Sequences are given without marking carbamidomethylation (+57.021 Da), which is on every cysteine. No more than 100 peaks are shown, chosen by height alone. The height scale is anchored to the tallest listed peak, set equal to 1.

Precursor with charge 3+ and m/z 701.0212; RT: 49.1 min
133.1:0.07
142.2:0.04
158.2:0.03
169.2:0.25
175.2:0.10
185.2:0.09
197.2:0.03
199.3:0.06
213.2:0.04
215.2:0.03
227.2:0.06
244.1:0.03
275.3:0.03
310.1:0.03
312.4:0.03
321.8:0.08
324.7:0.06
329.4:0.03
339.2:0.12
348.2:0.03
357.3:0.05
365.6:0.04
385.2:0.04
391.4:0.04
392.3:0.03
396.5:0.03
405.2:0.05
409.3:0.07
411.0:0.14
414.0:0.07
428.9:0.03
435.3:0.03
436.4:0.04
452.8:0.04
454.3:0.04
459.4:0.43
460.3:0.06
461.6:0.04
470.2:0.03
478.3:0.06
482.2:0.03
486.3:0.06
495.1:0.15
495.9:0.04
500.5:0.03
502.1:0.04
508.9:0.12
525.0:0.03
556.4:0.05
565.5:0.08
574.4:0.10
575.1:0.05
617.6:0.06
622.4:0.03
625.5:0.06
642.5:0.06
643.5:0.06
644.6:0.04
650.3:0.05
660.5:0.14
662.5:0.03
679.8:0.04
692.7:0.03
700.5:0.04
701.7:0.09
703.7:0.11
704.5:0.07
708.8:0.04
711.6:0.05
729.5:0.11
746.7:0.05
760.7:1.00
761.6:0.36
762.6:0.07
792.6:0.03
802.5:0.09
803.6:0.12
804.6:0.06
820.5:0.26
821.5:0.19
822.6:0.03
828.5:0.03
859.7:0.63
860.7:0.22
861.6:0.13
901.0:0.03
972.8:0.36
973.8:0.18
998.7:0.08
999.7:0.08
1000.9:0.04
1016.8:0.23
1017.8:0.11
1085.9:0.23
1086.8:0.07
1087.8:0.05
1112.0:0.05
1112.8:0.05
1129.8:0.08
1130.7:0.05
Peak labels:
* 175.2 = y1
* 459.4 = y4
* 574.4 = y5
* 703.7 = y6
* 760.7 = y7
* 859.7 = y8
* 972.8 = y9
* 1085.9 = y10
* 339.2 = b3
* 660.5 = b6
* 820.5 = b7
* 411.0 = b7^2+
* 1016.8 = b9
* 508.9 = b9^2+
* 1129.8 = b10
* 642.5 = b6-H2O
* 802.5 = b7-H2O
* 803.6 = b7-NH3
* 998.7 = b9-H2O
* 460.3 = y4 isotope
* 761.6 = y7 isotope
* 804.6 = b7-NH3 isotope
* 860.7 = y8 isotope
* 973.8 = y9 isotope
* 1017.8 = b9 isotope
* 1086.8 = y10 isotope
* 1130.7 = b10 isotope
ID: QPLSSM(+15.99)CPVIIVGEDGQVR
Confidence in the match: 99%
Modifications: oxidation on M6
Molecular formula: C88H149N25O30S2
Theoretical neutral mass: 2100.0344 Da
Error: +3.5 ppm
Bonds covered: 11 of 18
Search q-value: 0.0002

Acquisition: organism=Sus scrofa domesticus. Conditions of this sample: strain: Yorkshire; material: seminal plasma extracellular vesicles; extract: ultracentrifugation-isolated vesicles, urea lysis, FASP trypsin digest. The peptides result from digestion with trypsin. Tandem mass spectra were obtained on Orbitrap Fusion by means of HCD fragmentation. Fragment m/z values are accurate only to about 0.5.